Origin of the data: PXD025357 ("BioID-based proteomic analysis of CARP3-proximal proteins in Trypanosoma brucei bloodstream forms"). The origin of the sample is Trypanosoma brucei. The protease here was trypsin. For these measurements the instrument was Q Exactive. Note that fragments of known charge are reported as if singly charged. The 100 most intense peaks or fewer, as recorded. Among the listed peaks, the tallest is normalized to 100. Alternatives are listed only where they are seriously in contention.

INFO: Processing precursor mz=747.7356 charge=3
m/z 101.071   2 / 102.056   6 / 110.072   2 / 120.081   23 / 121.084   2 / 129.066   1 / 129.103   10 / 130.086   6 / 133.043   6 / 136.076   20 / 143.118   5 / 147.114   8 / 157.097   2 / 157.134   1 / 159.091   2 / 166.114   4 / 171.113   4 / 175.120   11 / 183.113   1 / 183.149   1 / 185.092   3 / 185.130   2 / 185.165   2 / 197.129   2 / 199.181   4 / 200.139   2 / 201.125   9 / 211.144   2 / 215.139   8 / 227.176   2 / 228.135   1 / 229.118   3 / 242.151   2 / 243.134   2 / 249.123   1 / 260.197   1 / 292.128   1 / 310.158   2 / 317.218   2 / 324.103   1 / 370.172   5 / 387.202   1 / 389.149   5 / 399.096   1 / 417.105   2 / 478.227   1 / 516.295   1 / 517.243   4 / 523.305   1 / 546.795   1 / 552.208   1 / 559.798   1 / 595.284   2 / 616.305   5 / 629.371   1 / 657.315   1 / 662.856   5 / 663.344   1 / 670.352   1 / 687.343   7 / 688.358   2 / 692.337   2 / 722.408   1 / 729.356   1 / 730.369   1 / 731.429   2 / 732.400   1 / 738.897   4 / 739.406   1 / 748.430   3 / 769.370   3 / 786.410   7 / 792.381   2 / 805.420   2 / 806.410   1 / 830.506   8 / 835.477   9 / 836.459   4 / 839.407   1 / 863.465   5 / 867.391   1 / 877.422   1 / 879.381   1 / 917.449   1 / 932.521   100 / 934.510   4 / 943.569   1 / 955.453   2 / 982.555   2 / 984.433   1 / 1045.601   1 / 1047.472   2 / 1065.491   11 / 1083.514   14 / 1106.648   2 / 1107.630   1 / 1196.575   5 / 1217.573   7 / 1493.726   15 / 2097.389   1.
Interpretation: LGSGSFGSVYAGILPSGQFVAVK (confidence 90%)
Elemental formula: C104H161N25O30
Error: +0.4 ppm
Matched intensity: 56%
Cleavages seen: 9 of 22
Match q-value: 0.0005
Protein: Protein kinase, putative (Tb10.61.1880, Q388C6)
Species: Trypanosoma brucei
Residues the ladder does not order: L1-G2, S3-V9, A11-G12, S16-V20, A21-V22
What each peak is: 101.071: Imm-Q, 120.081: Imm-F, 121.084: Imm-F M+1, 129.066: internal-AG, 129.103: y1-H2O, 130.086: y1-NH3, 136.076: Imm-Y, 143.118: a2, 147.114: y1, 157.097: internal-PS-CO, 171.113: b2, 183.149: internal-LP-CO, 185.092: internal-PS, 199.181: internal-IL-CO, 211.144: internal-LP, 227.176: internal-IL, 242.151: internal-AGI, 292.128: internal-GSF, 317.218: y3, 370.172: internal-PSGQ, 517.243: internal-PSGQF, 523.305: y10++, 616.305: internal-PSGQFV, 792.381: b9, 835.477: y8, 932.521: y9, 955.453: b10, 1045.601: y10, 1065.491: b12-H2O, 1083.514: b12